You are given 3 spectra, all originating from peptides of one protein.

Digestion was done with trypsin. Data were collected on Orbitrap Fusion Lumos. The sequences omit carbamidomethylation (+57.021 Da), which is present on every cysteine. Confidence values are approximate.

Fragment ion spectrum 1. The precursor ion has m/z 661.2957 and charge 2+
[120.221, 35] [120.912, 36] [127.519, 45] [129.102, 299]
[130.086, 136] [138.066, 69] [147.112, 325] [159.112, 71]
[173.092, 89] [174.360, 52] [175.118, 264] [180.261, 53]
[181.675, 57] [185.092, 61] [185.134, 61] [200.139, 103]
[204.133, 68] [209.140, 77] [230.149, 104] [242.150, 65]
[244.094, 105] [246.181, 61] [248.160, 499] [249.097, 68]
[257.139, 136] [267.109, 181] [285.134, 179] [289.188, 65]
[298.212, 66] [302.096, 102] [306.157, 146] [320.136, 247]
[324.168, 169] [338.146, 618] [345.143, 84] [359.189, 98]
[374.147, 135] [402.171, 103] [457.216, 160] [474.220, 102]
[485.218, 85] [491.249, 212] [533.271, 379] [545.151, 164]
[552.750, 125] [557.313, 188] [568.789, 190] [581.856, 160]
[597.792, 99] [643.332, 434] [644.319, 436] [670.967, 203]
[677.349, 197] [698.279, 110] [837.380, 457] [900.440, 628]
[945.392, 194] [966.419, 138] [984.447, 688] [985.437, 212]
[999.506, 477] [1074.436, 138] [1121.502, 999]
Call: AEHFCSVNETK
Confidence: secure
Other contenders: none in contention
Labelled peaks:
1121.502	y9
984.447	y8
338.146	b3
248.160	y2
837.380	y7
147.112	y1
129.102	y1-H2O
320.136	b3-H2O
491.249	y4
677.349	y6
945.392	b8
267.109	int EH
285.134	int HF
1074.436	b9
130.086	y1-NH3
257.139	int HF-CO
552.750	y9-NH3++
244.094	int NE
230.149	y2-H2O
474.220	y4-NH3
359.189	y3-H2O
173.092	a2
485.218	b4
345.143	int NET
249.097	int EH-H2O

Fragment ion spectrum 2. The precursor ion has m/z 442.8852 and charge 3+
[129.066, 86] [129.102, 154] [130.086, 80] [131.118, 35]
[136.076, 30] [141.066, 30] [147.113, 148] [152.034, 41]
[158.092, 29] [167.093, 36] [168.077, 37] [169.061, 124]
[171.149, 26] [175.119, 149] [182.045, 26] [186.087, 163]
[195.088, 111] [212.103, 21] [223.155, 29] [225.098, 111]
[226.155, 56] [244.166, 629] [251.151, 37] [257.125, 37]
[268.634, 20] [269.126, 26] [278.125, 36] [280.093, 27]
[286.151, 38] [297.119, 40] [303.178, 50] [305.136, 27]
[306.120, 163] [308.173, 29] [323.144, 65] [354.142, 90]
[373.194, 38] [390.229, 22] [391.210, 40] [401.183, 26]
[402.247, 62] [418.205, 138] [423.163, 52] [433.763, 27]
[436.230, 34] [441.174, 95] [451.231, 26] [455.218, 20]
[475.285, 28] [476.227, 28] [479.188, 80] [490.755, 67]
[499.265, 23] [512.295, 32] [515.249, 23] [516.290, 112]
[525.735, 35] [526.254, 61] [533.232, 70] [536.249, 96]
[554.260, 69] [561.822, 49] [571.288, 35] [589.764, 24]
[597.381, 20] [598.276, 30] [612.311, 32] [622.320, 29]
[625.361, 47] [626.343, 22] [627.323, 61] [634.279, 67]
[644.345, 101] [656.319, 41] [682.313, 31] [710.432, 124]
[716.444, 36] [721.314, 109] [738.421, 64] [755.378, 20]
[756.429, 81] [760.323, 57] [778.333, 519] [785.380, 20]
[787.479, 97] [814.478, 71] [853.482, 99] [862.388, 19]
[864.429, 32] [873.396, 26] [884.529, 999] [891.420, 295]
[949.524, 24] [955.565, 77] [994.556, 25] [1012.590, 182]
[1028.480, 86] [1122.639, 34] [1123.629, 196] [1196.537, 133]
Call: LQGHLGSTDNER
Confidence: secure
Other contenders: none in contention
Labelled peaks:
778.333	y7
891.420	y8
175.119	y1
418.205	y3
1196.537	y11-NH3
721.314	y6
1028.480	y9
533.232	y4
634.279	y5
323.144	int QGH
760.323	y7-H2O
286.151	y2-H2O
436.230	b4
598.276	y11-H2O++
158.092	y1-NH3
308.173	int GHL
401.183	y3-NH3

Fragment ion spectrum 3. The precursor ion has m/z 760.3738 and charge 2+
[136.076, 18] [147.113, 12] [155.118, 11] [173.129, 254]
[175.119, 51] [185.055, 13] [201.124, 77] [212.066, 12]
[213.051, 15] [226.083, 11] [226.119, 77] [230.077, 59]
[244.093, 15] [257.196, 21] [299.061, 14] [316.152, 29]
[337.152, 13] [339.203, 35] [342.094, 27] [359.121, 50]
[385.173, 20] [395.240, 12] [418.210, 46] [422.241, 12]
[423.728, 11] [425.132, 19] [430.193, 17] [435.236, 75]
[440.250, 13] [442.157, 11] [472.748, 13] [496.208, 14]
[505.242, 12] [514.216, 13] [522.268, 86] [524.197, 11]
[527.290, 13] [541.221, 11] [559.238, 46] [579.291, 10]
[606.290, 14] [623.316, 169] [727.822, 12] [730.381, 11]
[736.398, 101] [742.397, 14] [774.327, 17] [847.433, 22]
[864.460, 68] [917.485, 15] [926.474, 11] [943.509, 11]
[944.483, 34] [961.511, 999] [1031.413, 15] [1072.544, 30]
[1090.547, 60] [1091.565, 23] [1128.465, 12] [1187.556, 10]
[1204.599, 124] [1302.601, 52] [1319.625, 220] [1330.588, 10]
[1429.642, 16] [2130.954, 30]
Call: TVDNEPQITSPYR
Confidence: secure
Other contenders: none in contention
Labelled peaks:
961.511	y8
173.129	a2
1319.625	y11
623.316	y5
1204.599	y10
736.398	y6
522.268	y4
226.119	int PQ
201.124	b2
435.236	y3
864.460	y7
1090.547	y9
230.077	int DN
1302.601	y11-NH3
175.119	y1
359.121	int DNE
418.210	y3-NH3
559.238	b5
339.203	int PQI
944.483	y8-NH3
1072.544	y9-H2O
316.152	b3
847.433	y7-NH3
136.076	immonium Y
430.193	b4
244.093	int NE
606.290	y5-NH3
440.250	int PQIT
472.748	y8-NH3++
505.242	y4-NH3
226.083	int NE-H2O
423.728	y7-H2O++
943.509	y8-H2O
541.221	b5-H2O

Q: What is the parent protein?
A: Dynein regulatory complex protein 1 (g.11809, A0A1B6H2U9, Cuerna arida).

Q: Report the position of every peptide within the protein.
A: TVDNEPQITSPYR (16-28), AEHFCSVNETK (384-394), LQGHLGSTDNER (462-473).

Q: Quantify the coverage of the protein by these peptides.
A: Coverage 4% (36/866 residues).